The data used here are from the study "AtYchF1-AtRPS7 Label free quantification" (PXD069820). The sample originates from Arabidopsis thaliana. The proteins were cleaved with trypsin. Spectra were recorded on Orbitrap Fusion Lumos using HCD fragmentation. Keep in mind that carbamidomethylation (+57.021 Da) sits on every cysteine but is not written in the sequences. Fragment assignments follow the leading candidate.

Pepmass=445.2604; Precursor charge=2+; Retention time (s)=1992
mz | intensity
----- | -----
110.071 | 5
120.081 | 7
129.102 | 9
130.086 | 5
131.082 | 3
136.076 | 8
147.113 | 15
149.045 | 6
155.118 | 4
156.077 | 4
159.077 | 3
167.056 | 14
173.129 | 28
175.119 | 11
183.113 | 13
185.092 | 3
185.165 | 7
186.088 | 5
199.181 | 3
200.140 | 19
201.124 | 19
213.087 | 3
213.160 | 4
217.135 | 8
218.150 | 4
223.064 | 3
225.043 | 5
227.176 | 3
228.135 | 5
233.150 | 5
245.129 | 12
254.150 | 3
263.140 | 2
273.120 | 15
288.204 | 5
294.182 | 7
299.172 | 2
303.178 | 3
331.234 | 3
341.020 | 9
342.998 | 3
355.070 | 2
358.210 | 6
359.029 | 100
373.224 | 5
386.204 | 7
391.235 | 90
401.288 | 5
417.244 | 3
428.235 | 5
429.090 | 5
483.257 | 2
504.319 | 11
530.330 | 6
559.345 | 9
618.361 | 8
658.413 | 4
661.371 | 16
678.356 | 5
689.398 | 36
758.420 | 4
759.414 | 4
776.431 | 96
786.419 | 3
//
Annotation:
mz,ion
120.081,immonium F
129.102,y1-H2O
130.086,y1-NH3
131.082,int. SA-CO
147.113,y1
159.077,int. SA
173.129,a2
183.113,b2-H2O
186.088,int. AN
200.140,int. NL-CO
201.124,b2
217.135,int. PF-CO
228.135,int. NL
245.129,int. PF
254.150,b3-H2O
273.120,int. SAN
294.182,y2
299.172,int. ANL
358.210,a4
373.224,y3-H2O
386.204,b4
391.235,y3
504.319,y4
618.361,y5
689.398,y6
758.420,y7-H2O
776.431,y7
Sequence: ISANLPFK, probability 99%
Mods: none
Elemental formula: C42H68N10O11
Calculated monoisotopic mass: 888.5069 Da
Error: -0.7 ppm
Share of listed intensity explained: 61%
Backbone bonds with an ion: 7 of 7
From protein: Ferredoxin-thioredoxin reductase subunit A2, chloroplastic (FTRA2, Q8LBP6)
Location: 148-155
Species: Arabidopsis thaliana
Order taken from the database: none